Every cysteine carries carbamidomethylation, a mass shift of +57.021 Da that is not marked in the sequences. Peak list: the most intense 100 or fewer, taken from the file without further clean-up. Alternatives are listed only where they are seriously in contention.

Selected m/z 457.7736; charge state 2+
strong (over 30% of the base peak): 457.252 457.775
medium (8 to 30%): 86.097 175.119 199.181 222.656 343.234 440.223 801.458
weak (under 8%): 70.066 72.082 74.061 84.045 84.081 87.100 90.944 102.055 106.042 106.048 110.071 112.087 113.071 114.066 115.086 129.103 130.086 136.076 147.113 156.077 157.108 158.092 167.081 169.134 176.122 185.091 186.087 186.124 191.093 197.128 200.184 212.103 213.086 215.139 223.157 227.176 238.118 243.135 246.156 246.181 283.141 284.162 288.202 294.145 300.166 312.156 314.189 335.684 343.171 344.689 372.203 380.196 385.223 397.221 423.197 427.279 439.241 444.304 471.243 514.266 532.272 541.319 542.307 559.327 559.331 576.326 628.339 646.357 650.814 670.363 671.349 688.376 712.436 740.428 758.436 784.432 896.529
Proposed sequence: LLEDIRR
Confidence: firm, 98%
Chemical formula: C39H71N13O12
Calculated mass: 913.5345 Da
Precursor error: -2.0 ppm
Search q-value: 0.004
Taxon: Streptomyces rimosus
Residues the ladder does not order: I5-R6
Assigned peaks: imm E-H2O at 84.045, imm L/I at 86.097, imm L/I isotope at 87.100, imm E at 102.055, imm R-NH3 at 112.087, y1-H2O at 157.108, y1-NH3 at 158.092, y1 at 175.119, y1 isotope at 176.122, a2 at 199.181, a2 isotope at 200.184, int LE-CO at 215.139, b2 at 227.176, int LE at 243.135, y5-H2O^2 at 335.684, y5^2 at 344.689, y3-NH3 at 427.279, y3 at 444.304, parent^2 at 457.775, b4 at 471.243, y4-H2O at 541.319, y4-NH3 at 542.307, y4 at 559.331, y5-H2O at 670.363, y5-NH3 at 671.349, y5 at 688.376, a6 at 712.436, b6 at 740.428, y6-NH3 at 784.432, y6 at 801.458

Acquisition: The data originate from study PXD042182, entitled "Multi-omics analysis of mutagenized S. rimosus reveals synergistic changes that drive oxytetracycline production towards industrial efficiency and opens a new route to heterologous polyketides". Sample organism: Streptomyces rimosus subsp. rimosus. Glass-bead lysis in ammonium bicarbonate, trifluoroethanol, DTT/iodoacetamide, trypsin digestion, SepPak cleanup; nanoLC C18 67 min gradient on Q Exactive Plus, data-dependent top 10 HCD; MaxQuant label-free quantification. Recorded for this sample: material: cells. Digestion: trypsin. Multiply charged fragments may be listed at their singly charged m/z, since the data were charge-deconvoluted.